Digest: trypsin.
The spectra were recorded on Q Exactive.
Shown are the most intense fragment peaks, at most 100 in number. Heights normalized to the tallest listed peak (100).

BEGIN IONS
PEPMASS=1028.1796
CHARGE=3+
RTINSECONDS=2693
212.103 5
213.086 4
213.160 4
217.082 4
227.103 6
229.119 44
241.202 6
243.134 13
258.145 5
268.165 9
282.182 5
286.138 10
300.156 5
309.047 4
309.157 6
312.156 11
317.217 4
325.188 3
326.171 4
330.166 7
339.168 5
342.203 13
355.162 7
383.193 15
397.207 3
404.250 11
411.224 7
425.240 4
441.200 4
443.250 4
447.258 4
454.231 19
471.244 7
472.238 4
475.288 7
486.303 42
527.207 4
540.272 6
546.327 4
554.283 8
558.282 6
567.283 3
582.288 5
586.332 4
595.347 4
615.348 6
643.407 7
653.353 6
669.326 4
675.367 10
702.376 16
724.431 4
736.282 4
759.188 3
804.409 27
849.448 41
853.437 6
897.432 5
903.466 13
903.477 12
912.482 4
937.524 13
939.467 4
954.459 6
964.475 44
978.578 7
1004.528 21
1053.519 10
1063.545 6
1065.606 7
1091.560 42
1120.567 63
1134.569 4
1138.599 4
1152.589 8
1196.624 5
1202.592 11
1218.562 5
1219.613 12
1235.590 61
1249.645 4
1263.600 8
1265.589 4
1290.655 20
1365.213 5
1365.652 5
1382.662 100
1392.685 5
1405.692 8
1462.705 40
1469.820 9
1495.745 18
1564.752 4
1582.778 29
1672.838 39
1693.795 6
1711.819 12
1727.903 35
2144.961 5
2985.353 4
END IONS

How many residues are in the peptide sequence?
32 residues in total.

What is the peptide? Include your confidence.
DLAGSNPLEGVVGSNPLGDAQSTVEEAASGIK
ID confidence: very strong, 99%

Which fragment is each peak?
* 229.119 = b2
* 258.145 = internal SGI
* 268.165 = internal PLG
* 286.138 = internal EGV
* 300.156 = b3
* 312.156 = internal TVE-H2O
* 317.217 = y3
* 325.188 = internal NPL
* 330.166 = internal TVE
* 339.168 = b4-H2O
* 383.193 = internal PLGD
* 397.207 = internal PLEG
* 404.250 = y4
* 454.231 = internal NPLE
* 475.288 = y5
* 546.327 = y6
* 582.288 = internal PLGDAQ
* 595.347 = internal PLEGVV
* 675.367 = y7
* 804.409 = y8
* 897.432 = b9
* 903.477 = y9
* 954.459 = b10
* 1004.528 = y10
* 1053.519 = b11
* 1091.560 = y11
* 1152.589 = b12
* 1202.592 = y12-NH3
* 1219.613 = y12
* 1290.655 = y13
* 1392.685 = b15-H2O
* 1405.692 = y14
* 1462.705 = y15
* 1672.838 = y17

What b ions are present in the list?
b2, b3, b9, b10, b11 and b12.

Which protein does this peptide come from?
Uncharacterized protein (LOC112291085, A9RXR2, Physcomitrium patens), residues 107 to 138.